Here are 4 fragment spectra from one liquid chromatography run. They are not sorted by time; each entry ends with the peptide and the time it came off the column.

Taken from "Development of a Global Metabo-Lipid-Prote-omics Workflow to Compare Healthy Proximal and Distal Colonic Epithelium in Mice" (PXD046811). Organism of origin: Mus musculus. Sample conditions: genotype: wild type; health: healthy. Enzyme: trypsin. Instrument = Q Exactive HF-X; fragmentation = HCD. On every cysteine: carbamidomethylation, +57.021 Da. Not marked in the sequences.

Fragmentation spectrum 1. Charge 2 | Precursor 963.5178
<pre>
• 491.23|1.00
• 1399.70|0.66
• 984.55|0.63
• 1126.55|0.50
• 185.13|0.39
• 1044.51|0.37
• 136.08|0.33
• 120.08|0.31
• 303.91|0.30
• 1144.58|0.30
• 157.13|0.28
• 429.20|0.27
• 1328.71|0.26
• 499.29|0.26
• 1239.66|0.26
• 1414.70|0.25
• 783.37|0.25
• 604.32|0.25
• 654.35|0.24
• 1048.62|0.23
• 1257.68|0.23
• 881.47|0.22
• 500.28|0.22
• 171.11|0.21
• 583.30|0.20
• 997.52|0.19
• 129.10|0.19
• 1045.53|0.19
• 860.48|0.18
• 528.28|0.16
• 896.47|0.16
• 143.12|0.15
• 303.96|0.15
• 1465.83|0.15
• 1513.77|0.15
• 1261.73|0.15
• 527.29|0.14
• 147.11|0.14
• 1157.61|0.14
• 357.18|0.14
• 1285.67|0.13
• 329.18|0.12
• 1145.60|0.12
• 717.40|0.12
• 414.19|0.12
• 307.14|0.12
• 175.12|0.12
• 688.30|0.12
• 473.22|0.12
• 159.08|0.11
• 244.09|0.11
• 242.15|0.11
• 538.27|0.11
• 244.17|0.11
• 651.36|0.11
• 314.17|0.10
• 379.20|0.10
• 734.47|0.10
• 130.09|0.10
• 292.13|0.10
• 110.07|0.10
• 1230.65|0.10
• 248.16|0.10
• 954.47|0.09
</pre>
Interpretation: LGN[+0.9840]AGIAALCPGLLLPSCK
Assignment confidence: 0.98
Peak annotations: 129.10: y1-H2O | 130.09: y1-NH3 | 143.12: a2 | 147.11: y1 | 171.11: b2 | 242.15: AGI internal | 244.09: GN[+0.9840]A internal | 307.14: y2 | 329.18: a4 | 357.18: b4 | 414.19: b5 | 473.22: y4-H2O | 491.23: y4 | 499.29: a6 | 527.29: b6 | 604.32: y5 | 651.36: b8-H2O | 717.40: y6 | 984.55: y9 | 1144.58: y10 | 1239.66: y11-H2O | 1257.68: y11 | 1328.71: y12
Recorded at 107.0 min

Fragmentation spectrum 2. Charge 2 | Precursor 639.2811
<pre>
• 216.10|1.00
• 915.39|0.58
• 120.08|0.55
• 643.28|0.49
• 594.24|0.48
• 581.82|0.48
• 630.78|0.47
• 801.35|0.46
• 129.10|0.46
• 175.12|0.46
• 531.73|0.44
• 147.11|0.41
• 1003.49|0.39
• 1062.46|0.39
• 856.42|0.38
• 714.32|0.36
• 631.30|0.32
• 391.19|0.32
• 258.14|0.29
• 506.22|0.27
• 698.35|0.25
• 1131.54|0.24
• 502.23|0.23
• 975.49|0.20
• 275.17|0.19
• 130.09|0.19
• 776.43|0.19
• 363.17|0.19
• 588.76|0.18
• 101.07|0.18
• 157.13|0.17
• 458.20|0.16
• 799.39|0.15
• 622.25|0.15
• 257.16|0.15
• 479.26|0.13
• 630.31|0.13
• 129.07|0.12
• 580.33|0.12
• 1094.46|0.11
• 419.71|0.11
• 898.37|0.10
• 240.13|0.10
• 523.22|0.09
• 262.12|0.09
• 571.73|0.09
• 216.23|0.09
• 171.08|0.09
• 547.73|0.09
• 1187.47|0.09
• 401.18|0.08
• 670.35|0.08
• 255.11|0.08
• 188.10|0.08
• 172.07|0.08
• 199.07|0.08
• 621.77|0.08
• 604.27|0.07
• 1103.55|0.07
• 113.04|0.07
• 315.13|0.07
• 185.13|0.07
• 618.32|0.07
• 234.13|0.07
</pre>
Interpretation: TNFNSAHDTDR
Assignment confidence: 0.99
Peak annotations: 120.08: imm F | 175.12: y1 | 188.10: a2 | 199.07: b2-NH3 | 216.10: b2 | 234.13: NF-CO internal | 262.12: NF internal | 363.17: b3 | 391.19: y3 | 401.18: y7^2 | 458.20: y8^2 | 506.22: y4 | 523.22: y9-NH3^2 | 531.73: y9^2 | 588.76: y10^2 | 643.28: y5 | 714.32: y6 | 801.35: y7 | 898.37: y8-NH3 | 915.39: y8 | 1062.46: y9
Recorded at 40.2 min

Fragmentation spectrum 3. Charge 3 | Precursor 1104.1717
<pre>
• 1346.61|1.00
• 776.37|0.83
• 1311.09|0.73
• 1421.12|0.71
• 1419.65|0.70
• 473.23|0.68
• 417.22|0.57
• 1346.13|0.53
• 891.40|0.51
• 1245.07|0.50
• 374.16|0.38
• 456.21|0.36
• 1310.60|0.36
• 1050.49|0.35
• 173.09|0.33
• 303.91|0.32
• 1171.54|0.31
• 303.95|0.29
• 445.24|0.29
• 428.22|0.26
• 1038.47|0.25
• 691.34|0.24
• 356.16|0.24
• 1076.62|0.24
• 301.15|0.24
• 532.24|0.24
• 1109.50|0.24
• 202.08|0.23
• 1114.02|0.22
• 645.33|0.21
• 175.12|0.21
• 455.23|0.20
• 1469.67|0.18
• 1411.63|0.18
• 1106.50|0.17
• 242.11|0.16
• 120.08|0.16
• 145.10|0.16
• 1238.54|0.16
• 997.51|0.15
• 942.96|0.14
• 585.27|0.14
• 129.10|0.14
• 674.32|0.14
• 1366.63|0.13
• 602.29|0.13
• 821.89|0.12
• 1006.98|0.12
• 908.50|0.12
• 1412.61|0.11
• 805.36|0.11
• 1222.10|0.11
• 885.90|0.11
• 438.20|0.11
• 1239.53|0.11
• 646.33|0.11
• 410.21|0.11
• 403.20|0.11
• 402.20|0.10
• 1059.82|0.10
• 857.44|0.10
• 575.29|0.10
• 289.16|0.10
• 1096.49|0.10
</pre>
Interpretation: ATSNVFAMFDQSQIQEFKEAFN[+0.9840]MIDQNR
Assignment confidence: 0.99
Peak annotations: 120.08: imm F | 145.10: a2 | 173.09: b2 | 175.12: y1 | 202.08: SN internal | 242.11: b3-H2O | 289.16: y2 | 301.15: SNV internal | 356.16: b4-H2O | 374.16: b4 | 402.20: TSNV internal | 417.22: y3 | 445.24: a5 | 455.23: b5-H2O | 456.21: b5-NH3 | 473.23: b5 | 532.24: y4 | 602.29: b6-H2O | 645.33: y5 | 674.32: b7-NH3 | 691.34: b7 | 776.37: y6 | 805.36: b8-NH3 | 821.89: y13^2 | 885.90: y14^2 | 891.40: y7 | 1038.47: y8 | 1109.50: y9 | 1114.02: y18^2 | 1171.54: y19^2 | 1238.54: y10 | 1245.07: y20^2 | 1310.60: y21^2 | 1346.13: y22^2 | 1366.63: y11 | 1419.65: y23^2
Recorded at 116.0 min

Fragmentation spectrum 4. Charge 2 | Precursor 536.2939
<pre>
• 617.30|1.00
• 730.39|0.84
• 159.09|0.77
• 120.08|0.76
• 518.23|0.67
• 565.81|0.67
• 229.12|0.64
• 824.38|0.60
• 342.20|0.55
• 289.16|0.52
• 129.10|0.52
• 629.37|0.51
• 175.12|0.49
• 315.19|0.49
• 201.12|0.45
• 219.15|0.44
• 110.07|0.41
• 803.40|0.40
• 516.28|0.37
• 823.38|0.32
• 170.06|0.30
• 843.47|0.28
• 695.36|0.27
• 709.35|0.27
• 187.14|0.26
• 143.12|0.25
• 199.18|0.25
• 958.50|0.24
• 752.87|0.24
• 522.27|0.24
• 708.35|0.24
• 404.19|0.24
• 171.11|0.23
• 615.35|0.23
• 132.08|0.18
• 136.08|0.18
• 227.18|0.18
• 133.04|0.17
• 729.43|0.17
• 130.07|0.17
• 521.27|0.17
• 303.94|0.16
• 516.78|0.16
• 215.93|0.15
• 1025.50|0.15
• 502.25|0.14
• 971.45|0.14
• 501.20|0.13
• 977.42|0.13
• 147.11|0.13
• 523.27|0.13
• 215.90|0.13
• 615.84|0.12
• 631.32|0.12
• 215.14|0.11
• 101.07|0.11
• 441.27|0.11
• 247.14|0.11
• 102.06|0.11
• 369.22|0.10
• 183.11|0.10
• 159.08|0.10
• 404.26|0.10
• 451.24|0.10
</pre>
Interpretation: IDILVNN[+0.9840]GGR
Assignment confidence: 0.99
Peak annotations: 175.12: y1 | 201.12: a2 | 229.12: b2 | 289.16: y3 | 342.20: b3 | 404.19: y4 | 441.27: DILV internal | 501.20: y5-NH3 | 518.23: y5 | 617.30: y6 | 730.39: y7 | 843.47: y8 | 958.50: y9
Recorded at 64.9 min